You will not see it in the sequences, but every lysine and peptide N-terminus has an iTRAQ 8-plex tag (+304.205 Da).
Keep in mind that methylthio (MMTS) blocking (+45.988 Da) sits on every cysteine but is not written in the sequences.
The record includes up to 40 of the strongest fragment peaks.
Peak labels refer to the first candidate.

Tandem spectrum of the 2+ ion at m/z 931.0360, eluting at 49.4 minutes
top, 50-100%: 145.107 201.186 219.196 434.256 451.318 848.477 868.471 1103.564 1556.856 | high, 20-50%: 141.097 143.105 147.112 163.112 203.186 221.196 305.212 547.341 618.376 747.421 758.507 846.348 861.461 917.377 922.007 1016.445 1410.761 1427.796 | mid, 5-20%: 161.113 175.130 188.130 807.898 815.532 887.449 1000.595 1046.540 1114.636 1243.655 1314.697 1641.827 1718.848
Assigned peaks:
y1 +K: 451.318
y4 +PPI: 758.507
y5 +G: 815.532
y8 +AGG: 1000.595
y9 +N: 1114.636
y12 +LAE: 1427.796
b1 +E: 434.256
b2 +L: 547.341
b3 +A: 618.376
b4 +E: 747.421
b5 +N: 861.461
b8 +AGG: 1046.540
b9 +G: 1103.564
b12 +PPI: 1410.761
whole tag: 305.212
First choice: ELAENAGGGPPIK, 99%
Modifications: only the fixed ones
Molecular formula: C68[13C]14H137N21[15N]2O25
Monoisotopic mass: 1860.0566 Da
Explained intensity: 36%
Backbone bonds with an ion: 8 of 12
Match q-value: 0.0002
Residues the ladder does not order: A6-G8, P10-I12

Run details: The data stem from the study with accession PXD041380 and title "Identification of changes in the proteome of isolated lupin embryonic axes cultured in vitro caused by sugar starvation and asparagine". Species in the dataset: Lupinus albus and Lupinus mutabilis. Recorded for this sample: material: embryonic axes; time: 96 h in vitro culture; medium: Heller medium. Peptides were produced with trypsin as the protease. MS instrument: Q Exactive.